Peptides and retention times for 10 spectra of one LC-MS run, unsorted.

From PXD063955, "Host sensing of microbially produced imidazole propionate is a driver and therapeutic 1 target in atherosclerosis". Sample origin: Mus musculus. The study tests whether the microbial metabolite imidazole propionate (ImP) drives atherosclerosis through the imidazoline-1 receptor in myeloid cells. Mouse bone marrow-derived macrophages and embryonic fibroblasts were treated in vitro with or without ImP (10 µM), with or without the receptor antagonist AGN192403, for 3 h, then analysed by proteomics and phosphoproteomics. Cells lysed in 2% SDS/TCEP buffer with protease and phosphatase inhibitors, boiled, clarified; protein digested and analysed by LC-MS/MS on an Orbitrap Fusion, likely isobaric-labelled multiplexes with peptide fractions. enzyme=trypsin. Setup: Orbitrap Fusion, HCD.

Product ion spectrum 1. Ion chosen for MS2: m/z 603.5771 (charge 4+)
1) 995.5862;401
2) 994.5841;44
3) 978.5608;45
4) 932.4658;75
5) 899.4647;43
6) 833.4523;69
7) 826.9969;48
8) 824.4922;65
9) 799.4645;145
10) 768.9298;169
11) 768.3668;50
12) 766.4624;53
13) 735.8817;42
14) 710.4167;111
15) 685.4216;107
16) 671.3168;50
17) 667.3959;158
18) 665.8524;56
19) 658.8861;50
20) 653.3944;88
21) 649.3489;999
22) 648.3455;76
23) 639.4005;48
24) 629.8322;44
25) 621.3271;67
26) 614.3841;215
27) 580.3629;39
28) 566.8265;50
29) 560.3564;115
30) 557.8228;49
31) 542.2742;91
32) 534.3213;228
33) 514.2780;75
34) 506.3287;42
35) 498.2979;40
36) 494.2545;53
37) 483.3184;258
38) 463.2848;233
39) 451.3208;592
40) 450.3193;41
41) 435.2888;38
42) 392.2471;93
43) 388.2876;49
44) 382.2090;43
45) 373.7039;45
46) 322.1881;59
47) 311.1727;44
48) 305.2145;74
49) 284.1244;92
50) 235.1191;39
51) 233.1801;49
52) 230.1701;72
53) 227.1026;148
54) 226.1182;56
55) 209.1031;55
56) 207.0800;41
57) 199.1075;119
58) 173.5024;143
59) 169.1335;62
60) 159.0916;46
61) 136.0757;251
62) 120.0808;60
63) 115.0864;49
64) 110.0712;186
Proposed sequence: [TMTpro]-SAADPEGYLAHPVNAYK[TMTpro] - near certain, 99%
Annotated peaks:
immonium H: 110.07
immonium Y: 136.08
int(PE-28): 199.11
int(AH): 209.10
int(PE): 227.10
int(HP): 235.12
int(ADP): 284.12
intact tag: 305.21
int(PVN): 311.17
int(LAH): 322.19
int(PVNA): 382.21
b1: 392.25
a2: 435.29
y1: 451.32
b2: 463.28
y6^2: 498.30
a3: 506.33
b3: 534.32
y7^2: 566.83
y2: 614.38
b4: 649.35
y9^2: 658.89
y3: 685.42
y11^2: 768.93
y4: 799.46
y12^2: 833.45
b15^2: 899.46
b7: 932.47
y6-17: 978.56
y6: 995.59
Elution time: 119.9 minutes

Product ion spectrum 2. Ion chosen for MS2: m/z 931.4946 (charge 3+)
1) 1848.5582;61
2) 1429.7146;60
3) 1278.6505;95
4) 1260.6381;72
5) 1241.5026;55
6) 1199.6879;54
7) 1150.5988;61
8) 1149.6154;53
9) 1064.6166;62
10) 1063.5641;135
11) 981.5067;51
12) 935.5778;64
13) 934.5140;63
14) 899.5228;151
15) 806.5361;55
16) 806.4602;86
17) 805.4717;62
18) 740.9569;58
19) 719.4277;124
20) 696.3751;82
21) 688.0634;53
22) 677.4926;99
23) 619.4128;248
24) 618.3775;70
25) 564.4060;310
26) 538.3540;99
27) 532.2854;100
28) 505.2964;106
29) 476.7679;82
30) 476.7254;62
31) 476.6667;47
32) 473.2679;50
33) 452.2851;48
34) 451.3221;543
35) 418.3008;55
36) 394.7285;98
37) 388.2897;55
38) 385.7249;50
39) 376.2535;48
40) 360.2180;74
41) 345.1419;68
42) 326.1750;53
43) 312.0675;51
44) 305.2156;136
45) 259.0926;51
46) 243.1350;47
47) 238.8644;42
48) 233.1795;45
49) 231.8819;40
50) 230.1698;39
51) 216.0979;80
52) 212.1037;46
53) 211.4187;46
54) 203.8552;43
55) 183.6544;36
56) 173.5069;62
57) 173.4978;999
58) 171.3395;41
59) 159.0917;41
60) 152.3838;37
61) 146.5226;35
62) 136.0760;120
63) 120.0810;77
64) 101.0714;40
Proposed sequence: [TMTpro]-AEITSQESQISSYEEELLK[TMTpro] - near certain, 99%
Annotated peaks:
immonium Q: 101.07
immonium Y: 136.08
intact tag: 305.22
int(SQE): 345.14
b1: 376.25
y1: 451.32
b2: 505.30
y2: 564.41
b3: 618.38
y3: 677.49
b4: 719.43
b5: 806.46
y4: 806.54
b6: 934.51
y5: 935.58
b7: 1063.56
y6: 1064.62
b8: 1150.60
b9-18: 1260.64
b9: 1278.65
Elution time: 248.4 minutes

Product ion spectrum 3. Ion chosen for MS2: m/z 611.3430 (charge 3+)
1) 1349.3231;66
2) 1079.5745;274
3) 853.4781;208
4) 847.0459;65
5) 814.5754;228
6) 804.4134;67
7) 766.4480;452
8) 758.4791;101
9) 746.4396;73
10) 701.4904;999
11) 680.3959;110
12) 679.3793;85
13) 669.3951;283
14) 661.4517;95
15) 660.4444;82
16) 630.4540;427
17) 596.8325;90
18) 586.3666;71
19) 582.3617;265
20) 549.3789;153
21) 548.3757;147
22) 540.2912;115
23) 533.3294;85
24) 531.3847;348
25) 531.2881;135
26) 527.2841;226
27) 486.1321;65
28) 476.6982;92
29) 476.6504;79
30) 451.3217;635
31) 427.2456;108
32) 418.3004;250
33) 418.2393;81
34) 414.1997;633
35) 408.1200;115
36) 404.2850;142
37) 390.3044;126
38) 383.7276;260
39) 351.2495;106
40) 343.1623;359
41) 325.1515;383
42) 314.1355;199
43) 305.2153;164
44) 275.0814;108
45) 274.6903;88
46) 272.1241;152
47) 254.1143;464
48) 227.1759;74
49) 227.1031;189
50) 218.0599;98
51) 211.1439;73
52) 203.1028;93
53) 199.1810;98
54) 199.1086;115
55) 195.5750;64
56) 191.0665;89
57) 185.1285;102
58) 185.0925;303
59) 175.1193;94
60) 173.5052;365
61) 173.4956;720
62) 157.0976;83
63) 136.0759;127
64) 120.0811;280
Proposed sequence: [Acetyl]-AASAALILPESPSMK[TMTpro] - near certain, 99%
Annotated peaks:
a2: 157.10
b2: 185.09
int(AL): 185.13
int(PE-28): 199.11
int(LI-28): 199.18
int(LP): 211.14
int(PE): 227.10
int(LI): 227.18
b3-18: 254.11
b3: 272.12
intact tag: 305.22
int(PES): 314.14
b4-18: 325.15
b4: 343.16
y4^2: 383.73
b5: 414.20
y5-18^2: 418.24
y5^2: 427.25
y1: 451.32
b6: 527.28
y7-18^2: 531.29
y7^2: 540.29
y2: 582.36
y8^2: 596.83
y3: 669.40
y4: 766.45
y5: 853.48
y7: 1079.57
Elution time: 268.8 minutes

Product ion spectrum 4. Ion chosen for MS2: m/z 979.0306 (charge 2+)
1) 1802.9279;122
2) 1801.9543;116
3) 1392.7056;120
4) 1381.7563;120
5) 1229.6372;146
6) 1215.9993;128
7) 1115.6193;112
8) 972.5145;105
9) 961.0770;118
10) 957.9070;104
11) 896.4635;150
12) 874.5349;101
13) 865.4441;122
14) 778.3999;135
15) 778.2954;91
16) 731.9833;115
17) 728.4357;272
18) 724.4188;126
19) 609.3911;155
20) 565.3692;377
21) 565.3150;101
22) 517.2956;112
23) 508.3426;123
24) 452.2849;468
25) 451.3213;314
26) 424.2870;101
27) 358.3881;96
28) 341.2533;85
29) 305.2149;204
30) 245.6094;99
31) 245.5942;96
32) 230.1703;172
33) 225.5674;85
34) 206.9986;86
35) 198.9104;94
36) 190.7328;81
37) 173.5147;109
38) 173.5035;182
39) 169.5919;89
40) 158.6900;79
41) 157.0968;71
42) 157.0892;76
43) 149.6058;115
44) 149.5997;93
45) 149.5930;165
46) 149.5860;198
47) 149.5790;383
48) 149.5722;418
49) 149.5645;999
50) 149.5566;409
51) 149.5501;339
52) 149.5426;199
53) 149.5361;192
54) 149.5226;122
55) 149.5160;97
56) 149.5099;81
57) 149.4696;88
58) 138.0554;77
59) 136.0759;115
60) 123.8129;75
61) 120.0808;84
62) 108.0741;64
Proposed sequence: [TMTpro]-FIYYGIGDDTGK[TMTpro] - near certain, 99%
Annotated peaks:
immonium F: 120.08
immonium Y: 136.08
intact tag: 305.21
a1: 424.29
y1: 451.32
b1: 452.28
y2: 508.34
b2: 565.37
y3: 609.39
y4: 724.42
b3: 728.44
y6: 896.46
y9: 1229.64
y10: 1392.71
Elution time: 206.7 minutes

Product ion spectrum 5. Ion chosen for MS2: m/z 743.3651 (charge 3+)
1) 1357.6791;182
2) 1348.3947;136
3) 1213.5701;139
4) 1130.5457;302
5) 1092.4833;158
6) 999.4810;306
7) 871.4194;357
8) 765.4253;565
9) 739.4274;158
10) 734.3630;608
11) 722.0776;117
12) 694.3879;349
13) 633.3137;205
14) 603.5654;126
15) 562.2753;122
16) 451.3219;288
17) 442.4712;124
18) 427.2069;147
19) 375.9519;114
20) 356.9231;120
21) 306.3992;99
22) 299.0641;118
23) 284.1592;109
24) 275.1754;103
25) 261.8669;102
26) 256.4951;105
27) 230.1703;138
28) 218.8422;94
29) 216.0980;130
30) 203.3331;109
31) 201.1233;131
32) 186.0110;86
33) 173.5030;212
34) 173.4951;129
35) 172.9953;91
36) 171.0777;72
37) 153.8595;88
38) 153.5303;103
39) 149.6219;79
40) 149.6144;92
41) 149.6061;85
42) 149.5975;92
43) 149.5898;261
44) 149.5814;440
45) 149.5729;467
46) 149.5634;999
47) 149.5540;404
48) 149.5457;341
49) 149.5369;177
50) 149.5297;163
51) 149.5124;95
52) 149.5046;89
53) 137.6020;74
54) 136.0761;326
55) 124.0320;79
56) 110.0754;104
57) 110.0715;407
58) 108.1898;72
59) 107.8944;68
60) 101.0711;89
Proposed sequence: [TMTpro]-FGGQAYSDVQHTAVQC[Carbamidomethyl]R - near certain, 99%
Annotated peaks:
immonium Q: 101.07
immonium H: 110.07
immonium Y: 136.08
y7-18^2: 427.21
y4: 562.28
y5: 633.31
b4: 694.39
y6: 734.36
b5: 765.43
y7: 871.42
y8: 999.48
b8: 1130.55
y10: 1213.57
b10: 1357.68
Elution time: 72.8 minutes

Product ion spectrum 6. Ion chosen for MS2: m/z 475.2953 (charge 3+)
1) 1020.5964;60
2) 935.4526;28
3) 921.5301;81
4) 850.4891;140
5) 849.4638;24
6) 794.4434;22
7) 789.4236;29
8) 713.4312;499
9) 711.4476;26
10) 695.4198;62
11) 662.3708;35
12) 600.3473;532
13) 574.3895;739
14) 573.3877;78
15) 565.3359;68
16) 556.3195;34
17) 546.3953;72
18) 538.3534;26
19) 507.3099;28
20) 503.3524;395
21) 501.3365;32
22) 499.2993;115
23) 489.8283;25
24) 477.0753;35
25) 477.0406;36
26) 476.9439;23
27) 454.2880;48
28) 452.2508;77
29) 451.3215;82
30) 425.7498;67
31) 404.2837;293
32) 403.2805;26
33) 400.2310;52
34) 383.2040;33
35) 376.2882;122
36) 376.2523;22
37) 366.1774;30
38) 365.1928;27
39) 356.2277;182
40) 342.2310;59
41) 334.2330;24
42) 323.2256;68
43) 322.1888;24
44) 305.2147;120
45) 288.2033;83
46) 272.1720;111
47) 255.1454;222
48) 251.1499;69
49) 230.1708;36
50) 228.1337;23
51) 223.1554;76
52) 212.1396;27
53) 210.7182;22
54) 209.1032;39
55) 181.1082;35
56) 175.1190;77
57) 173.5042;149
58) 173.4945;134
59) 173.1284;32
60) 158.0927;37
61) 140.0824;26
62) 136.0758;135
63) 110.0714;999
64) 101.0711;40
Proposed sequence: [TMTpro]-VVAHLTVQPR - near certain, 99%
Annotated peaks:
immonium Q: 101.07
immonium H: 110.07
y1-17: 158.09
y1: 175.12
int(AH-28): 181.11
int(AH): 209.10
int(HL-28): 223.16
int(VQ): 228.13
int(HL): 251.15
y2-17: 255.15
y2: 272.17
intact tag: 305.21
int(AHL): 322.19
b4^2: 356.23
a1: 376.29
y3-17: 383.20
y3: 400.23
b1: 404.28
y7^2: 425.75
b6-18^2: 454.29
y4: 499.30
b2: 503.35
a3: 546.40
b3: 574.39
y5: 600.35
y6-18: 695.42
b4: 711.45
y6: 713.43
y7: 850.49
y8: 921.53
y9: 1020.60
Elution time: 59.4 minutes

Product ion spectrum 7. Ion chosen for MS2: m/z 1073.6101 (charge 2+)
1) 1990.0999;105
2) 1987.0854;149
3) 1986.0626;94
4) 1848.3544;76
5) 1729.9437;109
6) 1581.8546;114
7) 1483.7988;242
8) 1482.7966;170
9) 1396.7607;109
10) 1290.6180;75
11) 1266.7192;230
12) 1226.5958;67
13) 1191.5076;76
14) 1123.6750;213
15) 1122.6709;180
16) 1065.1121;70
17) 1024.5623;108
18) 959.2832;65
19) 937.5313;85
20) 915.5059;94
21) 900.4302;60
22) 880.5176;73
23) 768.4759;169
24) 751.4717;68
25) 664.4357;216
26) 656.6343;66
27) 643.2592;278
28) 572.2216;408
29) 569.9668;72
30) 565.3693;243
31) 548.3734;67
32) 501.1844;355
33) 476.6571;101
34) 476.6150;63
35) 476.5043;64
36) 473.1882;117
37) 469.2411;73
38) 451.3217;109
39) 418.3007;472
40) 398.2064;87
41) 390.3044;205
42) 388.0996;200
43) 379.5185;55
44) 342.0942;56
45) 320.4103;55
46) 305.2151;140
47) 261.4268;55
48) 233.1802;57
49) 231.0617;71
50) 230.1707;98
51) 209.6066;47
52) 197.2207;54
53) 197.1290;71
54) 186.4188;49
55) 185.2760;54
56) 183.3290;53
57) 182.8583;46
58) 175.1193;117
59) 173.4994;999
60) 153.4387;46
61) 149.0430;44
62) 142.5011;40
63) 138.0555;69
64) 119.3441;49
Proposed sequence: [TMTpro]-LFVSEGSPGSLPVLAAAAR - near certain, 99%
Annotated peaks:
y1: 175.12
intact tag: 305.22
a1: 390.30
b1: 418.30
b2: 565.37
b3: 664.44
b4: 751.47
y8: 768.48
b5: 880.52
b6: 937.53
b7: 1024.56
p-17^2: 1065.11
y12: 1122.67
y12 M+1: 1123.68
y14: 1266.72
y16: 1482.80
y16 M+1: 1483.80
y17: 1581.85
Elution time: 268.9 minutes

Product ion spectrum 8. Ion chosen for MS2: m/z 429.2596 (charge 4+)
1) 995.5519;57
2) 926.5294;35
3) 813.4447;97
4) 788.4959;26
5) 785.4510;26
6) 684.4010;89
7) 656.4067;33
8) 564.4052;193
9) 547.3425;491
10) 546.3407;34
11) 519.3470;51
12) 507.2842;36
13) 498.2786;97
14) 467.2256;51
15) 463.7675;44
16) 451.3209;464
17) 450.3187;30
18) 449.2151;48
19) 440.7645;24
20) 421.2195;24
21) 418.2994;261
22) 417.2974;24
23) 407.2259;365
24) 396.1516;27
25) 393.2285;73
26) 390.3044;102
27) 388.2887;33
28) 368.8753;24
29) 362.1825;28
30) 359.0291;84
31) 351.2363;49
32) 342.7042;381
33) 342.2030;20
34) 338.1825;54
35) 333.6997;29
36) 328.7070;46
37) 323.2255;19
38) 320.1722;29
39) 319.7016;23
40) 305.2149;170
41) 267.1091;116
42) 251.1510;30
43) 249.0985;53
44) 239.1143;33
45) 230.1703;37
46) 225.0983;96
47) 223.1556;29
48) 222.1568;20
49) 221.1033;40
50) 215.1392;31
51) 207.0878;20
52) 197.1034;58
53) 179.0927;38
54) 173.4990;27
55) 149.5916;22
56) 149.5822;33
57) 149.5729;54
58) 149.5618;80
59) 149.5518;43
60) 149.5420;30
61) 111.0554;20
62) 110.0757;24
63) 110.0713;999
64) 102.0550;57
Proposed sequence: [TMTpro]-LEHEISHLK[TMTpro] - near certain, 99%
Annotated peaks:
immonium E: 102.06
immonium H: 110.07
int(SH-28): 197.10
int(SH-18): 207.09
int(HL-28): 223.16
int(SH): 225.10
int(EH-28): 239.11
int(EH-18): 249.10
int(HL): 251.15
int(EH): 267.11
intact tag: 305.21
int(ISH-18): 320.17
b3-18^2: 333.70
int(ISH): 338.18
b3^2: 342.70
y3^2: 351.24
a1: 390.30
int(EHE): 396.15
b4^2: 407.23
b1: 418.30
y1: 451.32
b5^2: 463.77
int(HEIS): 467.23
b6-18^2: 498.28
b6^2: 507.28
a2: 519.35
b2: 547.34
y2: 564.41
a3: 656.41
b3: 684.40
a4: 785.45
y4: 788.50
b4: 813.44
b5: 926.53
b6-18: 995.55
Elution time: 70.5 minutes

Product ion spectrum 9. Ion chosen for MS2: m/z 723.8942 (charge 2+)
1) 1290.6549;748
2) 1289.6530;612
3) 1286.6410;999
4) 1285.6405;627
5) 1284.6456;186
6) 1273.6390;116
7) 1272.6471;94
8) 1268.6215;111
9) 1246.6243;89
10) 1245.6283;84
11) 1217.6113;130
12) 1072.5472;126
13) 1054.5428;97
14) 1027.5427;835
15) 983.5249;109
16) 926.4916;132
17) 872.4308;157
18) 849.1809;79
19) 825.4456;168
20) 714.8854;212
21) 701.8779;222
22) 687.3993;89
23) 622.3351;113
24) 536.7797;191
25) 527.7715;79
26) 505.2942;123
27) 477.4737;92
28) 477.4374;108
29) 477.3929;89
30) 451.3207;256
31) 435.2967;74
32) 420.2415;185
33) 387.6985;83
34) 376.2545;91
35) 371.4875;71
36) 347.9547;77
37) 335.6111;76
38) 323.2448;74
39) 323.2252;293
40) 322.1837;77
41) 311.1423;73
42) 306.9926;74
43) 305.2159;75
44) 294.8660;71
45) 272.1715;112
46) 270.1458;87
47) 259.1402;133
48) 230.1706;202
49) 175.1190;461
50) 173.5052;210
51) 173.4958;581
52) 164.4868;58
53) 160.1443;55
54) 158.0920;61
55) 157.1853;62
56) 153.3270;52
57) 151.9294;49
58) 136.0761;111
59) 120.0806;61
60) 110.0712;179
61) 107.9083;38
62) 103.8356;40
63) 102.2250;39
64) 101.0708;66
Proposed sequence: [TMTpro]-DTTYSVTVTR - near certain, 99%
Annotated peaks:
immonium Y: 136.08
y1-17: 158.09
y1: 175.12
y2-17: 259.14
intact tag: 305.22
b1: 420.24
b3: 622.34
p-18^2: 714.89
y7: 825.45
b5: 872.43
y8: 926.49
y9: 1027.54
b7-18: 1054.54
b7: 1072.55
Elution time: 57.7 minutes

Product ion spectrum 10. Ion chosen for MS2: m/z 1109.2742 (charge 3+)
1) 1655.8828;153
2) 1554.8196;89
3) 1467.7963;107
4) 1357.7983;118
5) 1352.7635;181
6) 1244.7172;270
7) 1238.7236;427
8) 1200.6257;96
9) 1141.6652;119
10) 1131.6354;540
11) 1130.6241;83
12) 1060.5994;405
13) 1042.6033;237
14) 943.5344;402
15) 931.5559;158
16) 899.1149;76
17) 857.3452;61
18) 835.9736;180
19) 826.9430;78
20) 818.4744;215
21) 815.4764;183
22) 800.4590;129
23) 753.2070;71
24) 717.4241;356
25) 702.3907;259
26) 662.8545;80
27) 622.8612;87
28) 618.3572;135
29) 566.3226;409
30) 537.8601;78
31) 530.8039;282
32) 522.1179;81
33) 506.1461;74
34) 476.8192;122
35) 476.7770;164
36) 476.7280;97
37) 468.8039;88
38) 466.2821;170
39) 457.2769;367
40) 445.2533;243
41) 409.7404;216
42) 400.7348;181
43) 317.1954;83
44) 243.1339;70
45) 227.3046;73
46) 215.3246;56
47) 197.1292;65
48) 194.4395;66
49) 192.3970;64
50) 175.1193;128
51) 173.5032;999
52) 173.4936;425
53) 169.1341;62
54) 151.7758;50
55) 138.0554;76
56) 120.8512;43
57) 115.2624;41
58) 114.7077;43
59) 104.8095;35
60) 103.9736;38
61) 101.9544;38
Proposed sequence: [TMTpro]-AQNVTLEAILQNATSDNPVVQLSAVQAAR - near certain, 99%
Annotated peaks:
int(PV-28): 169.13
y1: 175.12
int(PV): 197.13
int(LE): 243.13
y3: 317.20
y4: 445.25
b3: 618.36
y7: 702.39
b4: 717.42
b5-18: 800.46
y8: 815.48
b5: 818.47
b6: 931.56
y9: 943.53
y10: 1042.60
b7: 1060.60
b8: 1131.64
y11: 1141.67
y12: 1238.72
b9: 1244.72
y13: 1352.76
b10: 1357.80
y14: 1467.80
y15: 1554.82
y16: 1655.88
Elution time: 330.5 minutes